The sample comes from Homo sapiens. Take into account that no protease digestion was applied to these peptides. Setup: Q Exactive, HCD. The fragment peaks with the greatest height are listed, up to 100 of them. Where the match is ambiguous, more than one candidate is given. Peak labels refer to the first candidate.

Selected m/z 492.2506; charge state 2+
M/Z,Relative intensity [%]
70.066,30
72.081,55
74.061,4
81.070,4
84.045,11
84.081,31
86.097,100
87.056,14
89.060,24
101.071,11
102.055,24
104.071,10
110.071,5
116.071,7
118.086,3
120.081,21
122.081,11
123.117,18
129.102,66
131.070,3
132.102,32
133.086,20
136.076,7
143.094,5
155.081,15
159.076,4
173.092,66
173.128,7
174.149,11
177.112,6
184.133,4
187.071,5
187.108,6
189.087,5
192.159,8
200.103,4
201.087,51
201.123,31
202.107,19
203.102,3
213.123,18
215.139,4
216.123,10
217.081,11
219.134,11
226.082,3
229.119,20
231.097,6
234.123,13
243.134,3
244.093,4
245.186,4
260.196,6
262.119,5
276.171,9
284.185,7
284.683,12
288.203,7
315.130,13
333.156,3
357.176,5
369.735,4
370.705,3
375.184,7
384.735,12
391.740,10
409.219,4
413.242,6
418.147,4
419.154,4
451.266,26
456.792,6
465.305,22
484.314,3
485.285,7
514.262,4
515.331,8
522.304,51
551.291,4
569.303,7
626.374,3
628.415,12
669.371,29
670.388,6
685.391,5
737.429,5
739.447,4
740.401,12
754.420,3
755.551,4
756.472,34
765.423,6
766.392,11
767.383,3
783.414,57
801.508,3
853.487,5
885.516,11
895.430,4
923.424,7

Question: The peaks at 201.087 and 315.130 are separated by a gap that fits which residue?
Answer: Here the gap is 114.043, a match for asparagine (N) with its residue mass of 114.043.

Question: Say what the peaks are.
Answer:
132.102	y1 +L
288.203	y2 +R
451.266	y3 +Y
522.304	y4 +A
669.371	y5 +F
783.414	y6 +N
201.087	b2 +AE
315.130	b3 +N
766.392	y6-NH3
895.430	y7-NH3
173.092	a2
333.156	internal NFA
84.045	E-H2O immonium
86.097	L/I immonium
87.056	N immonium
102.055	E immonium
120.081	F immonium
136.076	Y immonium

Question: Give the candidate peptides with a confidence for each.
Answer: AENFAYRL (confidence 99%)

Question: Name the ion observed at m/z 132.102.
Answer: The ion observed at m/z 132.102 is y1. It represents the last residue (L), charge 1+.

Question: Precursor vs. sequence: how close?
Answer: Error in ppm: -0.6 (calculated m/z 492.2509).

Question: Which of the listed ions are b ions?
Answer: b2 and b3.

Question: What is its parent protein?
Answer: E3 ubiquitin-protein ligase SIAH2 (SIAH2, O43255), residues 258 to 265; it is shared, with other genes numbering 1.